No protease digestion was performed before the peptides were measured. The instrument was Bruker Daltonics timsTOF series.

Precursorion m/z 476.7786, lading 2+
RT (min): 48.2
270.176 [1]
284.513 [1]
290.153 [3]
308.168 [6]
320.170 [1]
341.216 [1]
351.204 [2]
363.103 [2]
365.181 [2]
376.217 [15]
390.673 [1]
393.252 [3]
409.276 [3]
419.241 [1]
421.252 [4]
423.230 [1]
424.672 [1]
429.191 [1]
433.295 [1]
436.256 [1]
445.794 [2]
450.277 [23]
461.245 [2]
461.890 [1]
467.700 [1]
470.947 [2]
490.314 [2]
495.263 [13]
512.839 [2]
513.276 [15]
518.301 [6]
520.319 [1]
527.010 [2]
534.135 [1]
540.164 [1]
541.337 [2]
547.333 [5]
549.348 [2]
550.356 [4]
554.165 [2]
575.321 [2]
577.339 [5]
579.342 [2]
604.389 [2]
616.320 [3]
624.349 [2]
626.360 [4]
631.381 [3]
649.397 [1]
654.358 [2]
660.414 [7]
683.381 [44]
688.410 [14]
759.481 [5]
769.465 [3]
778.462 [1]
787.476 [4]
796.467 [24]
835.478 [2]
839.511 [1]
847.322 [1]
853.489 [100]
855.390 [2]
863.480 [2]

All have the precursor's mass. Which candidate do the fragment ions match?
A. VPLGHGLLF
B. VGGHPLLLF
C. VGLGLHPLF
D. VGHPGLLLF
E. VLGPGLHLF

It is C, VGLGLHPLF. Counting the matched b and y ions gives 2 for A, 3 for B, 9 for C, 3 for D and 4 for E.

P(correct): 99%
Peak identities:
b3: 270.176
int(GLH): 308.168
int(GLGL): 341.216
y3: 376.217
int(LGLH): 421.252
y4-H2O: 495.263
y4: 513.276
a6: 549.348
b6: 577.339
y5: 626.360
y6: 683.381
a8: 759.481
b8-H2O: 769.465
b8: 787.476
y7: 796.467
y8: 853.489